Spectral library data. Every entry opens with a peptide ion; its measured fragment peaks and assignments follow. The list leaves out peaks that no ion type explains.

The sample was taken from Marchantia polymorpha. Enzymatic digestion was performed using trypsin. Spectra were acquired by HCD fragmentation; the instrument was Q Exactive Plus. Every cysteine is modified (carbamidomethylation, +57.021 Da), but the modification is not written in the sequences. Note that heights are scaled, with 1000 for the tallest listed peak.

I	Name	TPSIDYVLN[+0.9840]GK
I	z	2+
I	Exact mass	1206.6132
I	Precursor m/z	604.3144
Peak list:
129.102:176 [y1-H2O+]
130.086:68 [y1-NH3+]
136.075:152 [Imm-Y]
147.113:187 [y1+]
157.097:103 [int PS-CO]
171.113:649 [a2+]
173.128:245 [int SI-CO]
185.092:216 [int PS]
186.124:67 [y2-H2O+]
199.107:509 [b2+]
201.123:166 [int SI]
204.134:621 [y2+]
268.129:183 [b3-H2O+]
279.097:81 [int DY]
286.140:204 [b3+]
301.150:77 [y3-H2O+]
316.150:70 [int SID]
319.160:729 [y3+]
371.229:94 [a4+]
378.165:88 [int DYV]
381.213:82 [b4-H2O+]
399.225:57 [b4+]
413.202:100 [int PSID]
414.235:72 [y4-H2O+]
432.245:342 [y4+]
491.248:76 [int IDYV]
514.249:104 [b5+]
531.312:149 [y5+]
544.781:118 [y10-H2O++]
553.789:1000 [y10++]
595.307:106 [prec-H2O++]
675.334:70 [int PSIDYV]
677.315:66 [b6+]
694.377:249 [y6+]
776.381:96 [b7+]
791.390:68 [y7-H2O+]
809.402:689 [y7+]
922.484:271 [y8+]
991.506:109 [y9-H2O+]
1009.518:585 [y9+]
$$$$
Confidence in the match: near certain